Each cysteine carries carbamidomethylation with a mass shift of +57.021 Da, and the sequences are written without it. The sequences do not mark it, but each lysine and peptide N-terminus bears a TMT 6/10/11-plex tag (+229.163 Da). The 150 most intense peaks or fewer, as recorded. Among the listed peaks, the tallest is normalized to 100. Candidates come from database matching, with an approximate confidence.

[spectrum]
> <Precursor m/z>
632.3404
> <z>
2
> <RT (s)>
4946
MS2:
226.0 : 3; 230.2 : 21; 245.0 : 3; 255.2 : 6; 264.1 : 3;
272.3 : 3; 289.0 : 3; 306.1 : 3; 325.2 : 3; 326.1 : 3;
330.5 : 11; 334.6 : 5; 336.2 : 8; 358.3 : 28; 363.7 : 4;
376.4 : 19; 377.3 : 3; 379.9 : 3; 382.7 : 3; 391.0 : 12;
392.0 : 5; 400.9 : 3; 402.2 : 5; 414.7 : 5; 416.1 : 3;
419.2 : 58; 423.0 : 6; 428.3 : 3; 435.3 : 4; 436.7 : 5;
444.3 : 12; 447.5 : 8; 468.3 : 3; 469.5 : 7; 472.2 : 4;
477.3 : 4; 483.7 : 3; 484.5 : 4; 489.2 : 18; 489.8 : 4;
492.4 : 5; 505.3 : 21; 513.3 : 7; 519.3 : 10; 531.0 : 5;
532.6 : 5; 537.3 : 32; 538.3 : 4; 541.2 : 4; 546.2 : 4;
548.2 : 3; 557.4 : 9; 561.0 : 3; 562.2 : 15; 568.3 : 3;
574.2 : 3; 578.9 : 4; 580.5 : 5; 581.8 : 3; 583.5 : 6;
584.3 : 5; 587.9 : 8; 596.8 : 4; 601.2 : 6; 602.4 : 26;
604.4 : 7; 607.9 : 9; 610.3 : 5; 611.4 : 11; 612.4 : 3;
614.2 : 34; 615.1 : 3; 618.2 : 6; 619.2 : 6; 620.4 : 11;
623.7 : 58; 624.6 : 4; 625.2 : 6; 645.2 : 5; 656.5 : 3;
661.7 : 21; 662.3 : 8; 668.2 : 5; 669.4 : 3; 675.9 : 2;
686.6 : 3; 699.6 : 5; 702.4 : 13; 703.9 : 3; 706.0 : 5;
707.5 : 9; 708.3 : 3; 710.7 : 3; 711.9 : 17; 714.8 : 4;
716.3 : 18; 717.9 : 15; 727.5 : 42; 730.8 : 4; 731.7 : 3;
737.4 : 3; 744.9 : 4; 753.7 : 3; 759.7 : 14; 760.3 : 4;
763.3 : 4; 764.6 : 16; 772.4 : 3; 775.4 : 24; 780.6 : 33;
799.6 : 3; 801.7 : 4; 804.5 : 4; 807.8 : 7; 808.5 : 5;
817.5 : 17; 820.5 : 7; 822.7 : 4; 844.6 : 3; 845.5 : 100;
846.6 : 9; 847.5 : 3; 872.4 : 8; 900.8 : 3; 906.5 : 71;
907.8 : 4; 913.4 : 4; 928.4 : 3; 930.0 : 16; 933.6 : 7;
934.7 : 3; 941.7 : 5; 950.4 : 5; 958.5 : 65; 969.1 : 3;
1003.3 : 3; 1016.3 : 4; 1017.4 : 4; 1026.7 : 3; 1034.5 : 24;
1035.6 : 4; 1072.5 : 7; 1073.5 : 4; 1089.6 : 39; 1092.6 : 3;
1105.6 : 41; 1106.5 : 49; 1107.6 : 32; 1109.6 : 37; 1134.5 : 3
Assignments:
306.1  y2+
419.2  y3+
662.3  y5+
775.4  y6+
906.5  y7+
358.3  b1+
489.2  b2+
602.4  b3+
716.3  b4+
845.5  b5+
958.5  b6+
1089.6  b7+
472.2  b2-NH3+
623.7  p-H2O++
846.6  b5+ isotope
Sequences that fit: {"QMLNELMR": "near certain"}
Mods: only the fixed ones
Monoisotopic mass: 1262.6678 Da
Explained intensity: 33%
Bonds covered: 7 of 7
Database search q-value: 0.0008
Precursor neutral mass: 1262.666 Da

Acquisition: The sample was prepared from Homo sapiens. Sample details: fraction: 17. Digestion of the proteins employed trypsin. Fragmentation was carried out by CID, with Orbitrap Fusion Lumos as the instrument. Fragment m/z values are accurate only to about 0.5.